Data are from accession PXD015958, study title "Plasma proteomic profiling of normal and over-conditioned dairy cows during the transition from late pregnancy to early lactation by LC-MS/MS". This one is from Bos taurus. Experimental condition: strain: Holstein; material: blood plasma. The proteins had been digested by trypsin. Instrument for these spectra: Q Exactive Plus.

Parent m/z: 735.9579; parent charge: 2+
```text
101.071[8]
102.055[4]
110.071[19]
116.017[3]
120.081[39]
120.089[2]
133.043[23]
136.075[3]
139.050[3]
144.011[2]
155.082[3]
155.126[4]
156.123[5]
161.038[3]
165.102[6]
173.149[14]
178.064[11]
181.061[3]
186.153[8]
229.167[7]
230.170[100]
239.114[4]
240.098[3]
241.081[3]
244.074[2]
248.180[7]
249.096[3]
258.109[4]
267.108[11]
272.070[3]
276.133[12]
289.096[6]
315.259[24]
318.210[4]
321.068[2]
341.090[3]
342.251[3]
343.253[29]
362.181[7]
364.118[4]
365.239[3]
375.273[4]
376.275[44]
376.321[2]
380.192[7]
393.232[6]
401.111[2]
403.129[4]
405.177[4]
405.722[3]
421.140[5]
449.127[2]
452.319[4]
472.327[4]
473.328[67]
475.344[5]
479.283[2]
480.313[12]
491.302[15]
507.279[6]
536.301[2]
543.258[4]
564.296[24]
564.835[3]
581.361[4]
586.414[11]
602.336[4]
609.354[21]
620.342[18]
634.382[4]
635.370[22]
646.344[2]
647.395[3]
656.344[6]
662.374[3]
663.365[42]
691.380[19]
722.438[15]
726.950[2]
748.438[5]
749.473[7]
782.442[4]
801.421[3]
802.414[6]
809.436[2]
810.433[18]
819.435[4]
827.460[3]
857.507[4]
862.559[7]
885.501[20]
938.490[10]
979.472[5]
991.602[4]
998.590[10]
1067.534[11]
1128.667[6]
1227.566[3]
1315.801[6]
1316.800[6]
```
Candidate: (tmt)-IHELYLPK(tmt) [firm, 99%]
Modifications: a TMT 6/10/11-plex tag on the N-terminus and a TMT 6/10/11-plex tag on K8
Elemental formula: C65[13C]8H117N13[15N]2O16
Calculated monoisotopic mass: 1469.9012 Da
Mass error: +0.0 ppm
Matched intensity: 46%
Bonds covered: 7 of 7
What each peak is:
  102.06 Imm-E
  110.07 Imm-H
  136.08 Imm-Y
  230.17 cleaved tag
  315.26 a1
  343.25 b1
  362.18 internal HEL-H2O
  376.28 y1
  380.19 internal HEL
  452.32 a2
  473.33 y2
  480.31 b2
  543.26 internal HELY
  564.84 y7(2+)
  581.36 a3
  586.41 y3
  609.35 b3
  722.44 b4
  726.95 precursor-H2O(2+)
  749.47 y4
  857.51 a5
  862.56 y5
  885.50 b5
  991.60 y6
  998.59 b6
  1128.67 y7
Likely also present: (tmt)-YNGVFQEC(cam)C(cam)QAEDK(tmt) [z=3] - y2 491.30, b2 507.28, b3 564.30, y3 620.34, b4 663.37, y4 691.38, b5 810.43, y5 819.44, b6 938.49, y6 979.47, b7 1067.53, b8 1227.57